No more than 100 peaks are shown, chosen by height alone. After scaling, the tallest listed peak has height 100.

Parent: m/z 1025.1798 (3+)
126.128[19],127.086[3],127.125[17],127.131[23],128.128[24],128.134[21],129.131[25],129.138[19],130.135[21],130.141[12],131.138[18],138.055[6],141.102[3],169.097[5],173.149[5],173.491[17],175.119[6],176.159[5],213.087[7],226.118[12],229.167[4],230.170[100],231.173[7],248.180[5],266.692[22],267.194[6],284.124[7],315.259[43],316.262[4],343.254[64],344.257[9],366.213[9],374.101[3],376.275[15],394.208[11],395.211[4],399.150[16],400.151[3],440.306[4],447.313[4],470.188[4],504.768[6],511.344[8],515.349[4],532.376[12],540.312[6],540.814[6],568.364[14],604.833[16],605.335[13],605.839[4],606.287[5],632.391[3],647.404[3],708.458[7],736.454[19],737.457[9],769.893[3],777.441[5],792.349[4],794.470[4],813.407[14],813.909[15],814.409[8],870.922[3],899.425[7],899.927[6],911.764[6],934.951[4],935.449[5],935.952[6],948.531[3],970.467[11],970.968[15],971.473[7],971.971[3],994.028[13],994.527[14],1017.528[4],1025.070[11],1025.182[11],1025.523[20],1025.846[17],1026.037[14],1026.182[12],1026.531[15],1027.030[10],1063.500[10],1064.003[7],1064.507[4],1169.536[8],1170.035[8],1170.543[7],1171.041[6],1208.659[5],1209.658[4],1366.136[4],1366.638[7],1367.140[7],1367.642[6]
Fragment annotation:
mz,ion
230.170,cleaved tag
343.254,b1
315.259,a1
129.131,reporter ion
128.128,reporter ion
127.131,reporter ion
266.692,y2^2+
130.135,reporter ion
128.134,reporter ion
1025.523,prec^3+ M+1
736.454,b6
129.138,reporter ion
126.128,reporter ion
131.138,reporter ion
127.125,reporter ion
399.150,internal PDAD
604.833,y7^2+
970.968,y16^2+ M+1
376.275,y1
813.909,y12^2+ M+1
813.407,y12^2+
568.364,b4
605.335,y7^2+ M+1
532.376,y2
130.141,reporter ion
226.118,internal PAG
970.467,y16^2+
1025.182,prec^3+
394.208,internal PAGPA
1063.500,y18^2+
344.257,b1 M+1
737.457,b6 M+1
511.344,b3
814.409,y12^2+ M+2
1169.536,y20^2+
1170.035,y20^2+ M+1
1064.003,y18^2+ M+1
213.087,internal PD
1367.140,y25^2+ M+2
1366.638,y25^2+ M+1
231.173,cleaved tag M+1
1170.543,y20^2+ M+2
899.425,y14^2+
284.124,internal APD
708.458,a6
971.473,y16^2+ M+2
540.312,y6^2+
899.927,y14^2+ M+1
1171.041,y20^2+ M+3
267.194,y2^2+ M+1
1367.642,y25^2+ M+3
935.952,y15^2+ M+2
540.814,y6^2+ M+1
935.449,y15^2+ M+1
169.097,internal PA
777.441,y4-NH3
1208.659,y7
1209.658,y7 M+1
316.262,a1 M+1
794.470,y4
934.951,y15^2+
440.306,b2
470.188,internal PDADA
605.839,y7^2+ M+2
1366.136,y25^2+
395.211,internal PAGPA M+1
1064.507,y18^2+ M+2
515.349,y2-NH3
141.102,internal PA-CO
647.404,y3
971.971,y16^2+ M+3
769.893,y11^2+
400.151,internal PDAD M+1
948.531,b8
870.922,y13^2+
Top hit: [TMT6plex]-IPAGPAPDADAAGDSGASDEWVFDRK[TMT6plex], 99%
Modifications: a TMT 6/10/11-plex tag on the N-terminus and a TMT 6/10/11-plex tag on K26 | Calculated mass: 3072.5194 Da | Mass error: -0.6 ppm | Intensity explained: 82% | Order not fixed by the main ion series: P5-A6, P7-D8, A9-D10, G16-D19, W21-V22

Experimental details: Source organism: Sus scrofa domesticus. The protease used was trypsin. The measurements used Orbitrap Fusion as the mass spectrometer and HCD for fragmentation.